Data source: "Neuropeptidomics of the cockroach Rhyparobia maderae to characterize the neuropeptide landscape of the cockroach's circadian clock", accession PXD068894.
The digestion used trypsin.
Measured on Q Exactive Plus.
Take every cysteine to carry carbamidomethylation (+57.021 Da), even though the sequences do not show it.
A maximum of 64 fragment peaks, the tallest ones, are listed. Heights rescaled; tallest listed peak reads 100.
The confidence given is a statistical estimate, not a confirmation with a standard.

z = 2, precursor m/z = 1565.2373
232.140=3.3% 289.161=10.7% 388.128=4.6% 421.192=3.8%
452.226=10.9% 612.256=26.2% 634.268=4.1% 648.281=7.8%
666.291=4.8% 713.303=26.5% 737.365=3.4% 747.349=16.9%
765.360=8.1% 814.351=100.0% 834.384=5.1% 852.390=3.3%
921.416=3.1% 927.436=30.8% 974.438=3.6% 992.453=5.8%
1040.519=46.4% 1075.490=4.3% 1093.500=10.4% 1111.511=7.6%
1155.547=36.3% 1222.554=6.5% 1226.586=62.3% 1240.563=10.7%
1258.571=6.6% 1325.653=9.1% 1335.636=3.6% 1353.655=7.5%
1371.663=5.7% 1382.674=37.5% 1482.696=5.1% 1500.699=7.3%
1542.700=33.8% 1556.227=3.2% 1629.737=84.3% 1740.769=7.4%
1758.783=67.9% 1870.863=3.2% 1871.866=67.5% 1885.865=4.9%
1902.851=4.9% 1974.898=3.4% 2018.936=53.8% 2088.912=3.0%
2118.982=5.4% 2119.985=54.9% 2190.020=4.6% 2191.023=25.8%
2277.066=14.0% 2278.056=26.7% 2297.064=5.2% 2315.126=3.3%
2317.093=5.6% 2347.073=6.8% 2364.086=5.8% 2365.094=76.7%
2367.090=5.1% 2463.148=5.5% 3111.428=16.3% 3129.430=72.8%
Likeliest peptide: LFCSGTVSSATFLESCGVADLITTCYGGR
Est. probability: 99%
Formula: C133H209N35O46S3 | Monoisotopic mass: 3128.4253 Da | Intensity explained: 91% | Neutral mass: 3128.460 Da | Residues whose order the peaks leave open: L1-C3, S4-T6, G28-R29
Fragment ions: 232.140 (y2) | 289.161 (y3) | 421.192 (b3) | 452.226 (y4) | 612.256 (y5) | 648.281 (b6-H2O) | 666.291 (b6) | 713.303 (y6) | 737.365 (a7) | 747.349 (b7-H2O) | 765.360 (b7) | 814.351 (y7) | 834.384 (b8-H2O) | 852.390 (b8) | 921.416 (b9-H2O) | 927.436 (y8) | 992.453 (b10-H2O) | 1040.519 (y9) | 1093.500 (b11-H2O) | 1111.511 (b11) | 1155.547 (y10) | 1226.586 (y11) | 1240.563 (b12-H2O) | 1258.571 (b12) | 1325.653 (y12) | 1353.655 (b13-H2O) | 1371.663 (b13) | 1382.674 (y13) | 1482.696 (b14-H2O) | 1500.699 (b14) | 1542.700 (y14) | 1556.227 (precursor-H2O++) | 1629.737 (y15) | 1740.769 (y16-H2O) | 1758.783 (y16) | 1871.866 (y17) | 1974.898 (b19) | 2018.936 (y18) | 2119.985 (y19) | 2191.023 (y20) | 2278.056 (y21) | 2347.073 (y22-H2O) | 2365.094 (y22) | 3129.430 (precursor)